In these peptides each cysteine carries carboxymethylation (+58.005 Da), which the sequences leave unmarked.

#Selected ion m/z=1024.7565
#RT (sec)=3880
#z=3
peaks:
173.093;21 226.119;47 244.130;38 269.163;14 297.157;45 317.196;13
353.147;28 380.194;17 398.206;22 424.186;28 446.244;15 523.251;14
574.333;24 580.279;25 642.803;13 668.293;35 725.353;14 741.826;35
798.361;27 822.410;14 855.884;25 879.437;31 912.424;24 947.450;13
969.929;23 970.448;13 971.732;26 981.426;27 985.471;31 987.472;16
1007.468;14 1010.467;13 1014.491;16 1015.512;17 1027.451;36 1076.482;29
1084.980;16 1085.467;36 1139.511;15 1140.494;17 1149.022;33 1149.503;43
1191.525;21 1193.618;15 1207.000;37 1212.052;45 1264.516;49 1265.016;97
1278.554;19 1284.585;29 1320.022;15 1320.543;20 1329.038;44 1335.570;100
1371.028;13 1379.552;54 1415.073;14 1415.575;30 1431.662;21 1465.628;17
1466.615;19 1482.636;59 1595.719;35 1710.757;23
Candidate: AATATEDDEDDDIDLFGSDEEEDKEAAR, probability 99%
Modifications: none
Chemical formula: C123H186N32O60
Theoretical neutral mass: 3071.2487 Da
Cleavages seen: 21 of 27
Residues the ladder does not order: A1-T3, E21-D23, A26-R28
Fragment matches: 317.196 y3, 446.244 y4, 574.333 y5, 947.450 y8, 1076.482 y9, 1191.525 y10, 1278.554 y11, 1335.570 y12, 668.293 y12++, 1482.636 y13, 741.826 y13++, 1595.719 y14, 798.361 y14++, 1710.757 y15, 855.884 y15++, 912.424 y16++, 969.929 y17++, 1027.451 y18++, 1084.980 y19++, 1149.503 y20++, 1207.000 y21++, 1264.516 y22++, 1329.038 y23++, 1379.552 y24++, 1415.073 y25++, 244.130 b3, 1465.628 y13-NH3, 1140.494 y20-H2O++, 1320.022 y23-H2O++, 1371.028 y24-NH3++, 226.119 b3-H2O, 297.157 b4-H2O, 398.206 b5-H2O, 173.093 internal-AT, 1265.016 y22++ isotope, 1415.575 y25++ isotope

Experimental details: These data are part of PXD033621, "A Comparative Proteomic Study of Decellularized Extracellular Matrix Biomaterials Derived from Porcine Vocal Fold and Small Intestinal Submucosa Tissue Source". The specimen is from Sus scrofa. Enzymatic digestion was performed using trypsin. MS used: Orbitrap Fusion.